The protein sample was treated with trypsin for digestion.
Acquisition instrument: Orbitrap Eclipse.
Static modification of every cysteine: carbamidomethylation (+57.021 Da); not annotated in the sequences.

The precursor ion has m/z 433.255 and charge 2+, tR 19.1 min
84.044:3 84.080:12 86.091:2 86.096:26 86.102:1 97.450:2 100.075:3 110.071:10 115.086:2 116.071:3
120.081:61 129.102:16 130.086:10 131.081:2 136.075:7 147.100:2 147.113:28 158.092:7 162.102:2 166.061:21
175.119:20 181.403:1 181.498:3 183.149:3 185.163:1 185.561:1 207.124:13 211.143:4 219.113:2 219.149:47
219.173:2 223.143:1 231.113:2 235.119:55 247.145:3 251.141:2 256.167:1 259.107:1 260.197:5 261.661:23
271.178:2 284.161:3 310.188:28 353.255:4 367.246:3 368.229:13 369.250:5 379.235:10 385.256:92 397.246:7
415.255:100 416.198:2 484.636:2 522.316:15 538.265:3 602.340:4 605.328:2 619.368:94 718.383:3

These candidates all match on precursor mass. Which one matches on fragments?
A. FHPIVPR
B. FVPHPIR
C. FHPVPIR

(B)
b and y ions with a match: 1 for A, 7 for B and 2 for C.

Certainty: 90%
Fragment annotation:
175.119,y1
385.256,y3
522.316,y4
261.661,y4++
619.368,y5
310.188,y5++
247.145,b2
158.092,y1-NH3
271.178,y2-NH3
367.246,y3-H2O
368.229,y3-NH3
602.340,y5-NH3
219.149,a2
183.149,PI-CO internal
207.124,PH-CO internal
211.143,PI internal
235.119,PH internal
86.096,imm L/I
110.071,imm H
120.081,imm F